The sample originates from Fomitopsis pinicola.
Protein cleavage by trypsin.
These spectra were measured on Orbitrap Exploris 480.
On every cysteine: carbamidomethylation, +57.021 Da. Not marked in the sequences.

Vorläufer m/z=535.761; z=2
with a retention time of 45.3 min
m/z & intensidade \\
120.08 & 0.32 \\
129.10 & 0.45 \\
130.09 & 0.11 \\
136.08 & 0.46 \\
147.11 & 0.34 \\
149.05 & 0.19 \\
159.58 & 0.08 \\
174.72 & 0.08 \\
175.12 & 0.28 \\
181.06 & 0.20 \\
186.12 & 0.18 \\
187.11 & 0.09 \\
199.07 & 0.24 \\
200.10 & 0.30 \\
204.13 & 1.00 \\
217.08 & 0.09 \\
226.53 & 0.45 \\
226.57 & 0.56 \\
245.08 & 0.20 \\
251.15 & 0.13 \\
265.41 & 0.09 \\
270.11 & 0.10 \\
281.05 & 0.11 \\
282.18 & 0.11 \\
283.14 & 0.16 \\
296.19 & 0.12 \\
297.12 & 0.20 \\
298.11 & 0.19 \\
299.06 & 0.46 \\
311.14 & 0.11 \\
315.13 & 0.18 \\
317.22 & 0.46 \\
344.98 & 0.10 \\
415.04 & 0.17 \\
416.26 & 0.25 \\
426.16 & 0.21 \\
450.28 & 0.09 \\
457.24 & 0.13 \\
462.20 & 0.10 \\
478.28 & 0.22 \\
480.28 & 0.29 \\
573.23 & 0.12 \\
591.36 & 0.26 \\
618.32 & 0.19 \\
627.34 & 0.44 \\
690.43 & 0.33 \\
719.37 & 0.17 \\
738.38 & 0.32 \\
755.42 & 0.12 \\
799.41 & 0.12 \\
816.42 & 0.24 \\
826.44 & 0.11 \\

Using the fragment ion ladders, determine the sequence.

The precursor appears at m/z 535.761 with charge 2+; its neutral mass is 1069.507 Da.

Starting from water plus a proton (19.018), the y series reads from the C-terminus:
y1 147.11: +128.09 = K
y2 204.13: +57.02 = G
y3 317.22: +113.09 = L/I
y4 480.28: +163.06 = Y
y5 627.34: +147.06 = F
y6 755.42: +128.08 = Q
y7 826.44: +71.02 = A
The last y ion falls 244.07 short of MH+, which corresponds to possibly D + E, or M(+15.99) + P

These singly charged ions give only part of the sequence: [gap 244.07]AQFYLGK. Each L may be isoleucine.

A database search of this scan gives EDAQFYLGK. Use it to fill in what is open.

ED accounts for the 244.07 gap (calc. 244.070).
The peptide's calculated mass is 1069.508 Da.

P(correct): 0.99
Interpreted peaks: 120.08 = immonium F | 129.10 = y1-H2O | 130.09 = y1-NH3 | 136.08 = immonium Y | 147.11 = y1 | 186.12 = y2-H2O | 187.11 = y2-NH3 | 200.10 = internal AQ | 204.13 = y2 | 217.08 = a2 | 245.08 = b2 | 298.11 = b3-H2O | 311.14 = internal FY | 315.13 = internal DAQ | 317.22 = y3 | 426.16 = b4-H2O | 462.20 = internal DAQF | 480.28 = y4 | 573.23 = b5-H2O | 627.34 = y5 | 738.38 = y6-NH3 | 755.42 = y6 | 826.44 = y7
Further peaks fit a co-eluting peptide: VGALHIVPPTSDAAVR (3+, m/z 534.97): 175.12 = y1 | 416.26 = y4 | 478.28 = b5 | 591.36 = b6 | 618.32 = y6 | 690.43 = b7 | 719.37 = y7 | 816.42 = y8